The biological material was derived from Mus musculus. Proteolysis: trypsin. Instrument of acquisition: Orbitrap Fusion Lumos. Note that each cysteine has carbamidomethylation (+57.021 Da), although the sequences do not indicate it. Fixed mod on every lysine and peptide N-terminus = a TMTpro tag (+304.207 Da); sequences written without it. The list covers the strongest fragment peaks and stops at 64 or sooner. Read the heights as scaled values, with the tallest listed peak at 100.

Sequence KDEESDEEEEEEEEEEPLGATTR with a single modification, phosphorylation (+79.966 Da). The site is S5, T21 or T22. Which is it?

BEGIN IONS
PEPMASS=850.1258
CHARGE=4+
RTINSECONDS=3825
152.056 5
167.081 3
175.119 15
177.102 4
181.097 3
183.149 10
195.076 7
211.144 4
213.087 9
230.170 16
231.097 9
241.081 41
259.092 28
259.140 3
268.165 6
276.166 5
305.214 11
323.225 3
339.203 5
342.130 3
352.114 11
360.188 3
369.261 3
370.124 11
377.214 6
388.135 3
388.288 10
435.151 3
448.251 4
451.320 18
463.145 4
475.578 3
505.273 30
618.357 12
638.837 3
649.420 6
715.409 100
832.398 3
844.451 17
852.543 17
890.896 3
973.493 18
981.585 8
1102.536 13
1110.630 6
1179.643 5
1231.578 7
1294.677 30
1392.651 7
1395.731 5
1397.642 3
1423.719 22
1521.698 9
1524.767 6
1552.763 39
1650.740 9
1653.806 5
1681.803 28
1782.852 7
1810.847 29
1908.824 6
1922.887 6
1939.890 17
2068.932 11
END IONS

The peptide is KDEES[+79.9663]DEEEEEEEEEEPLGATTR; the site is S5. Take y5+ at 505.273, y7+ at 715.409 and y9+ at 973.493: this evidence fits S5 and not T21. The ions y5+ at 505.273, y7+ at 715.409 and y9+ at 973.493 fit S5 and not T22.

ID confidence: 99%
Fragment assignments:
y1+	175.119
y2+	276.166
y3+	377.214
y4+	448.251
y5+	505.273
y6+	618.357
y7+	715.409
y8+	844.451
y9+	973.493
y10+	1102.536
y11+	1231.578
b1++	369.261
b2+	852.543
b3+	981.585
b4+	1110.630
b6+	1392.651
b7+	1521.698
b8+	1650.740
b10+	1908.824
y2-NH3+	259.140
y3-NH3+	360.188
b5-H3PO4+	1179.643
b6-H3PO4+	1294.677
b7-H3PO4+	1423.719
b8-H3PO4+	1552.763
b9-H3PO4+	1681.803
b10-H3PO4+	1810.847
b11-H3PO4+	1939.890
b12-H3PO4+	2068.932
PL-CO internal	183.149
PL internal	211.144
EE-CO internal	231.097
EE-H2O internal	241.081
EE internal	259.092
PLG internal	268.165
PLGA internal	339.203
EEE-H2O internal	370.124
EEE internal	388.135
intact tag	305.214